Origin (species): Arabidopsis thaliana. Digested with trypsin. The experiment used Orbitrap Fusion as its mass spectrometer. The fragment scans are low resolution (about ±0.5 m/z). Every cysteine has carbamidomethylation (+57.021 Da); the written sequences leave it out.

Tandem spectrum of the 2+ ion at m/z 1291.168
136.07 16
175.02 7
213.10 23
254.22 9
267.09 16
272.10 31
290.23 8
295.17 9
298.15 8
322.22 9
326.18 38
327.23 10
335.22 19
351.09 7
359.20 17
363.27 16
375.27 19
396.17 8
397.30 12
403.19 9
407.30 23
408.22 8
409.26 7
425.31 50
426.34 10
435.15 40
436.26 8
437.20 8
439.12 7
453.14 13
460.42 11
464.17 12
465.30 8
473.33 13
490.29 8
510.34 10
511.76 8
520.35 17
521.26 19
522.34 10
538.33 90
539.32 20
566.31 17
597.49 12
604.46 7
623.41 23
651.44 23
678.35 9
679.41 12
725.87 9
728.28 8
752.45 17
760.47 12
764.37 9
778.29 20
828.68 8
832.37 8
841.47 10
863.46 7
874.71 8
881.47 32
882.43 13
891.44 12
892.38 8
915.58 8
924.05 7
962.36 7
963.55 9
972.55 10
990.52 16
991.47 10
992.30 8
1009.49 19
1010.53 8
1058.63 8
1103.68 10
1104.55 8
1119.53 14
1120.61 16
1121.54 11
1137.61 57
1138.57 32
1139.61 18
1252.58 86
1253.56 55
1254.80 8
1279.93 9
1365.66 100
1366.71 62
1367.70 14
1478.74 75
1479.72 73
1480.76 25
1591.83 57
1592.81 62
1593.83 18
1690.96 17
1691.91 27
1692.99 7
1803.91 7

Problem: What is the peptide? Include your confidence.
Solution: YMTGLPDIVIILDQQEEYTALR
Confidence in the match: 0.99

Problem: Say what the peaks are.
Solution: y1 175.02; y3 359.20; y4 460.42; y5 623.41; y6 752.45; y7 881.47; y8 1009.49; y9 1137.61; y10 1252.58; y11 1365.66; y12 1478.74; y13 1591.83; y14 1690.96; y15 1803.91; b2 295.17; b3 396.17; b4 453.14; b5 566.31; b7 778.29; b8 891.44; b9 990.52; b10 1103.68; y9-H2O 1119.53; y9-NH3 1120.61; b4-H2O 435.15; b7-H2O 760.47; b9-H2O 972.55; a2 267.09; a5 538.33; a9 962.36; b4-H2O isotope 436.26; y7 isotope 882.43; b8 isotope 892.38; y8 isotope 1010.53; b10 isotope 1104.55; y9-NH3 isotope 1121.54; y9 isotope 1138.57; y10 isotope 1253.56; y11 isotope 1366.71; y12 isotope 1479.72; y13 isotope 1592.81

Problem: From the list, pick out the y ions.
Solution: y1, y3, y4, y5, y6, y7, y8, y9, y10, y11, y12, y13, y14 and y15.

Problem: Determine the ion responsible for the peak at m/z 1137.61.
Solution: m/z 1137.61: y9, the last 9 residues (QQEEYTALR), charge 1+.

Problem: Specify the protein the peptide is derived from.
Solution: Small ribosomal subunit protein uS2c (rps2, P56797), residues 157 to 178.